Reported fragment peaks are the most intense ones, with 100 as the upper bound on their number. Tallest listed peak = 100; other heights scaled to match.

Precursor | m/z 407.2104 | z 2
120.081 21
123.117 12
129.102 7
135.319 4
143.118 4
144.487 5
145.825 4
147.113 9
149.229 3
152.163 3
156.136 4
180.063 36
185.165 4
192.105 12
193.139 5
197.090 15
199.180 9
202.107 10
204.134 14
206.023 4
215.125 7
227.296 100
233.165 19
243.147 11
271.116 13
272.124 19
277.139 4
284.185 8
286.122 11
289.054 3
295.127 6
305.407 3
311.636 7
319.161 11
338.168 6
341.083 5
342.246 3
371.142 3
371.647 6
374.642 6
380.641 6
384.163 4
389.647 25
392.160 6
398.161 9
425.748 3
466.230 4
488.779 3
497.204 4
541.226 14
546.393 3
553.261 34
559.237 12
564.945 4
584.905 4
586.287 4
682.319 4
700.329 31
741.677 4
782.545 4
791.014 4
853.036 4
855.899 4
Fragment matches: 147.113 [y1+ +K], 204.134 [y2+ +G], 319.161 [y3+ +D], 466.230 [y4+ +F], 553.261 [y5+ +S], 700.329 [y6+ +F], 129.102 [y1-H2O+], 682.319 [y6-H2O+], 243.147 [b2-H2O+], 233.165 [a2+], 497.204 [internal FSFD], 120.081 [imm F]
Peptide: IFSFDGK (prob. 0.99)
Elemental formula: C39H56N8O11; Calculated monoisotopic mass: 812.4069 Da; Share of listed intensity explained: 26%; From protein: Collagen alpha-1(XVIII) chain (COL18A1, P39060); Residues whose order the peaks leave open: none

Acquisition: Species of origin: Homo sapiens. Proteins were proteolysed with trypsin. Tandem mass spectra were obtained on Orbitrap Exploris 480 by means of HCD fragmentation.